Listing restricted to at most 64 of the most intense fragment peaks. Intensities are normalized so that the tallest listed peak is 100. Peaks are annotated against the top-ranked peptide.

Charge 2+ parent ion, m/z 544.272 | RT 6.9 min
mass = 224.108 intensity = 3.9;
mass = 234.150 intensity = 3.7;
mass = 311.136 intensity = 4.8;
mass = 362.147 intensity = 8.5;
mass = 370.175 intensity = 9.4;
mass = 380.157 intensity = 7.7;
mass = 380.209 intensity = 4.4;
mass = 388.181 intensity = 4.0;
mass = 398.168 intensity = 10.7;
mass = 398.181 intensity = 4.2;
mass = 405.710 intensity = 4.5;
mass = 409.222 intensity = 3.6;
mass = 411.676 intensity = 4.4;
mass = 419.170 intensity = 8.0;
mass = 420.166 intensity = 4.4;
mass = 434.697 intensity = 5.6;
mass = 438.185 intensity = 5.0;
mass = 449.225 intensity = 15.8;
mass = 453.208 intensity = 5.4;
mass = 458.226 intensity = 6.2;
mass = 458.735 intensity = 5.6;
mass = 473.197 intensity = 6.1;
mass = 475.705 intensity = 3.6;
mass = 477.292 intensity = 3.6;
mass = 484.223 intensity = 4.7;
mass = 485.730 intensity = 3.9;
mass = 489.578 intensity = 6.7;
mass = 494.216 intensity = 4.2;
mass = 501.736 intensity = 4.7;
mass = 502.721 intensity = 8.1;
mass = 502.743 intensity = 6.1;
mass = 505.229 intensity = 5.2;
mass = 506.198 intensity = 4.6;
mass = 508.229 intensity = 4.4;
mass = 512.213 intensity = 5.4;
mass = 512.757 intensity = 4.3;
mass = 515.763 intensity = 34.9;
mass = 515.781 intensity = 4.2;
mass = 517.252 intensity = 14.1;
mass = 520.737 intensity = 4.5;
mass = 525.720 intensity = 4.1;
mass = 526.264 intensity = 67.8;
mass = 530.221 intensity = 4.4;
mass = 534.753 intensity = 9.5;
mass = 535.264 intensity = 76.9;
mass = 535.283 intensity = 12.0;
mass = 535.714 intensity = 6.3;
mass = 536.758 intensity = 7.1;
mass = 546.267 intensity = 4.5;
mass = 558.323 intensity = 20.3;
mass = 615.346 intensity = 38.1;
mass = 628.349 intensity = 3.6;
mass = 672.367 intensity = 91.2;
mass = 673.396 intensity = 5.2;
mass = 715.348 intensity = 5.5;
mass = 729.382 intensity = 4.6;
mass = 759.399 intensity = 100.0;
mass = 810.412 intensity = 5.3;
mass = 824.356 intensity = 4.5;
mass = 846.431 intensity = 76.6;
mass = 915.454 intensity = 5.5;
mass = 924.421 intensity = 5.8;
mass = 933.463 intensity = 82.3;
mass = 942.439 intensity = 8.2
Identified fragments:
558.323	y5
615.346	y6 +G
672.367	y7 +G
759.399	y8 +S
846.431	y9 +S
933.463	y10 +S
515.763	y11++ +P
473.197	b6
530.221	b7 +G
915.454	y10-H2O
458.226	y10-H2O++
311.136	b4-H2O
398.168	b5-H2O
512.213	b7-H2O
824.356	b10-H2O
535.264	precursor-H2O++
Proposed sequence: GPSSSGGPSQVK, probability 99%
Elemental formula: C44H74N14O18; Theoretical neutral mass: 1086.5306 Da; Cleavages seen: 7 of 11; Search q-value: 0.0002

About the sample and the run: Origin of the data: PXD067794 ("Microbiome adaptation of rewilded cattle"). This sample is of Bos taurus origin. The sample: material: feces; setting: rewilded free-ranging herd, forest and coastal foraging; extract: microbial cell protein, in-gel tryptic digest. Digested with trypsin. Instrument of acquisition: timsTOF Pro.